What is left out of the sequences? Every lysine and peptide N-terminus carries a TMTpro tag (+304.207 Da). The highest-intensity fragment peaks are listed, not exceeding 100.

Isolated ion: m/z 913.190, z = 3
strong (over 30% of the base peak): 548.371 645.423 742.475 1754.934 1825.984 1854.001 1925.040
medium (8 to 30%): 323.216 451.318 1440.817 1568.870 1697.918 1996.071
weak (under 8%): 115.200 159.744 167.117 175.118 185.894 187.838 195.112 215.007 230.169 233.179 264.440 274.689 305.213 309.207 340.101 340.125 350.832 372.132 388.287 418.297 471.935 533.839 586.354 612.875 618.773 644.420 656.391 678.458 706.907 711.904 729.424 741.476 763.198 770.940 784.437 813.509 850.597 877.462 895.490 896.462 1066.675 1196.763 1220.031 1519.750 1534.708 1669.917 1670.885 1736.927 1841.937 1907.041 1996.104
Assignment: LKSEGTSEQEGVAAPPPK - very high
Calculated mass: 2736.5479 Da
Protein match: Phosphatidylinositol 3,4,5-trisphosphate 5-phosphatase 2 (Inppl1, Q6P549)
Order taken from the database: S3-E4, G5-T6
Assigned peaks: 742.475 y4; 645.423 y3; 1754.934 b11; 1925.040 b13; 548.371 y2; 1854.001 b12; 1697.918 b10; 323.216 y3++; 451.318 y1; 1996.071 b14; 1568.870 b9; 1440.817 b8; 813.509 y5; 418.297 b1; 612.875 b6++; 305.213 tag ion; 274.689 y2++; 1669.917 a10; 533.839 b4++; 1066.675 b4; 850.597 b2; 711.904 b8-H2O++; 1907.041 b13-H2O; 1736.927 b11-H2O; 656.391 b7++; 195.112 int(PP); 167.117 int(PP-CO)

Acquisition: Sample: Mus musculus. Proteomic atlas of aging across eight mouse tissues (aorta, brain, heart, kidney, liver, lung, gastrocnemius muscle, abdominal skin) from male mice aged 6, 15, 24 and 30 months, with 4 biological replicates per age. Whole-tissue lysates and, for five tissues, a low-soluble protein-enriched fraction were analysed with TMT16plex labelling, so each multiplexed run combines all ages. Experimental condition: strain: C57BL/6J; genotype: wild type; mixed in run: ages 6, 15, 24 and 30 months. Protease for the digest: trypsin. Measurements were performed with Orbitrap Fusion Lumos as the instrument.